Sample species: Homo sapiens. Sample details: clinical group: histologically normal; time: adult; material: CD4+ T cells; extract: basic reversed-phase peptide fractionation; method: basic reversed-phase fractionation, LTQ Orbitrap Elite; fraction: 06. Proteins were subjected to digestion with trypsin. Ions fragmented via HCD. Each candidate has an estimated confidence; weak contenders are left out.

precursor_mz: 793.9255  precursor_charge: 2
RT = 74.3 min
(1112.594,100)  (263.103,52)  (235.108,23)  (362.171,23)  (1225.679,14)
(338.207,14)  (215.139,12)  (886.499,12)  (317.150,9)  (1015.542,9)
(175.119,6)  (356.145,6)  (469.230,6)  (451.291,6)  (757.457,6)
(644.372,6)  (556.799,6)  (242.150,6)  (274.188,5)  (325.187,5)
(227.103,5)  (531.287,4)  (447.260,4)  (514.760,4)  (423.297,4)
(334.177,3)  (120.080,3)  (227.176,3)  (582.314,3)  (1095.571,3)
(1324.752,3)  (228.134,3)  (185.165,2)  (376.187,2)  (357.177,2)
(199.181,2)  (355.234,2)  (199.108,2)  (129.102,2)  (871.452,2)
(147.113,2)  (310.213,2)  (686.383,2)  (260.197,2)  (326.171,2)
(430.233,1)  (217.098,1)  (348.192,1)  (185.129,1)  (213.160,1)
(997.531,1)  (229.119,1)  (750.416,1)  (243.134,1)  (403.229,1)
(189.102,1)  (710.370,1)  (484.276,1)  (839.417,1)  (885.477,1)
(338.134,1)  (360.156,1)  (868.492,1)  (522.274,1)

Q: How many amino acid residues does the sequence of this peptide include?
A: Number of residues: 13.

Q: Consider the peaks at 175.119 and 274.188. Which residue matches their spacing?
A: The gap is 99.069, which matches valine (V), residue mass 99.068.

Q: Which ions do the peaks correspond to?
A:
y1 +R	175.12
y2 +V	274.19
y3 +E	403.23
y4 +Q	531.29
y5 +I	644.37
y6 +I	757.46
y7 +E	886.50
y8 +E	1015.54
y9 +P	1112.59
y9^2	556.80
y10 +L	1225.68
y11 +V	1324.75
b2 +N[Deamidated]F	263.10
b3 +V	362.17
y7-H2O	868.49
y8-H2O	997.53
y9-NH3	1095.57
a2	235.11
a3	334.18
VL-CO internal	185.17
PE-CO internal	199.11
II-CO internal	199.18
VL internal	213.16
EI-CO internal	215.14
PE internal	227.10
II internal	227.18
EV internal	229.12
IQ internal	242.15
EI internal	243.13
VLP internal	310.21
PEE-H2O internal	338.13
IIQ internal	355.23
PEE internal	356.15
QEV internal	357.18
LPEE internal	469.23
EIIQ internal	484.28
PEEII internal	582.31
PEEIIQ internal	710.37
immonium F	120.08

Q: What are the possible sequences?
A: N[Deamidated]FVLPEEIIQEVR
Est. probability: 99%
Not ruled out: nothing close

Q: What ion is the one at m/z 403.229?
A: The peak at m/z 403.229 is assigned to y3, which represents the last 3 residues (EVR), charge 1+.

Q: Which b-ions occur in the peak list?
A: b2 and b3.

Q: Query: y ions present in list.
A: y1, y2, y3, y4, y5, y6, y7, y8, y9, y10 and y11.